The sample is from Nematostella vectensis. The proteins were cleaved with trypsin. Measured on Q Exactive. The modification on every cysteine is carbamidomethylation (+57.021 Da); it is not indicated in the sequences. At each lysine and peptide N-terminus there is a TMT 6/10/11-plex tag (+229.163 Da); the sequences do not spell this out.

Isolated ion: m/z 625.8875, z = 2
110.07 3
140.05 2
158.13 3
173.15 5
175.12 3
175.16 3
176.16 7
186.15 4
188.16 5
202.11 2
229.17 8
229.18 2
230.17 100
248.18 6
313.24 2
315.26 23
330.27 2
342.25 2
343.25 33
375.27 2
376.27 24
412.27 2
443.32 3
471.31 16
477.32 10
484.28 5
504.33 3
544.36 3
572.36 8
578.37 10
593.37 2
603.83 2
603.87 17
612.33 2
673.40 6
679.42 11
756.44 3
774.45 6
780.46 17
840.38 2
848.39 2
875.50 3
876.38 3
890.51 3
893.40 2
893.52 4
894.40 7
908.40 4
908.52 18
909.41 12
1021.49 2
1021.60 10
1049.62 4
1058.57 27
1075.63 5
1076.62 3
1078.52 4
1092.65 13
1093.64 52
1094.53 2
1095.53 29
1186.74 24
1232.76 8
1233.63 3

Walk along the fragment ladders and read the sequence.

Neutral precursor mass: 1249.760 Da, from m/z 625.8875 at charge 2+.

y ladder, read from the C-terminal end, beginning with water plus a proton (19.018):
y1 376.27: +357.25 = K(+229.16)
y2 477.32: +101.05 = T
y3 578.37: +101.05 = T
y4 679.42: +101.05 = T
y5 780.46: +101.04 = T
y6 908.52: +128.06 = Q
Going from the last y ion to the whole peptide (MH+): 342.25 = L/I with the terminal +229.16

b ions: N-terminus first, starting mass one proton (1.007):
b1 343.25: +342.24 = L/I with the terminal +229.16
b2 471.31: +128.06 = Q
b3 572.36: +101.05 = T
b4 673.40: +101.04 = T
b5 774.45: +101.05 = T
b6 875.50: +101.05 = T
Subtract the last b ion from the whole peptide (MH+, less water): 357.26 = K(+229.16)

Peptide: LQTTTTK | calculated mass: 1249.765 Da. Telling L from I takes more than these masses.

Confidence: 99%
Peak annotations: 230.17: cleaved tag; 315.26: a_1; 343.25: b_1; 376.27: y_1; 443.32: a_2; 471.31: b_2; 477.32: y_2; 544.36: a_3; 572.36: b_3; 578.37: y_3; 673.40: b_4; 679.42: y_4; 756.44: b_5-H2O; 774.45: b_5; 780.46: y_5; 875.50: b_6; 890.51: y_6-H2O; 908.52: y_6